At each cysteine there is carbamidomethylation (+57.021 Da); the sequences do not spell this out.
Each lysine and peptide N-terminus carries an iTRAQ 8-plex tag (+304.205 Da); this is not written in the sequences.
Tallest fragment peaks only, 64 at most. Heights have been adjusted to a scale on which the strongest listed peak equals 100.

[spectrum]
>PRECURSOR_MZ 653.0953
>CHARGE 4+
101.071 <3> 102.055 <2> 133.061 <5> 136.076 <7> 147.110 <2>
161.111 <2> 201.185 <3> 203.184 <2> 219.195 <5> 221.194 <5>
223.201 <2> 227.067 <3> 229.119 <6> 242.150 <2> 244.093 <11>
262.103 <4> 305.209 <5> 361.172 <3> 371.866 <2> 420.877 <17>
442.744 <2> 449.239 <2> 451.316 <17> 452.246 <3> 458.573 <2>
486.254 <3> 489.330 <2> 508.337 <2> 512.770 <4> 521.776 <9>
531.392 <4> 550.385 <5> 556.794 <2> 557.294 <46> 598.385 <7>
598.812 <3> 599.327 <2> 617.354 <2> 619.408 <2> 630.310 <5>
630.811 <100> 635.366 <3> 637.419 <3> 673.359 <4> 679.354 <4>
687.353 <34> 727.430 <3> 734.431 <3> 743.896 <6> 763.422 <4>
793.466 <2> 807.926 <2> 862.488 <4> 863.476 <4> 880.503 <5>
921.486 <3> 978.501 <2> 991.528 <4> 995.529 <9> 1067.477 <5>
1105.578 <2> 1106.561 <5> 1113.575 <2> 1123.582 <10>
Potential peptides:
1. ATSDLEQTM(+15.99)SELGAM(+15.99)ASVK, probability 0.90
PTMs: oxidation on M9 and oxidation on M15 | Chemical formula: C94[13C]14H185N27[15N]2O40S2 | Precursor mass error: +12.8 ppm | Explained intensity: 10% | Backbone bonds with an ion: 5 of 18 | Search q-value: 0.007 | Residues whose order the peaks leave open: A1-D4, L5-E6, Q7-A16
Fragment assignments:
* 451.32 = y1
* 550.39 = y2
* 637.42 = y3
* 679.35 = b4
* 921.49 = b6
* 619.41 = y3-H2O
* 101.07 = immonium Q
* 102.06 = immonium E
* 305.21 = tag ion

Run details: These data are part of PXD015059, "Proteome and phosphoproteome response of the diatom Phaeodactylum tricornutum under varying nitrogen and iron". Sample from Phaeodactylum tricornutum. Proteins were cut into peptides with trypsin. The measurements were made on LTQ Orbitrap Velos.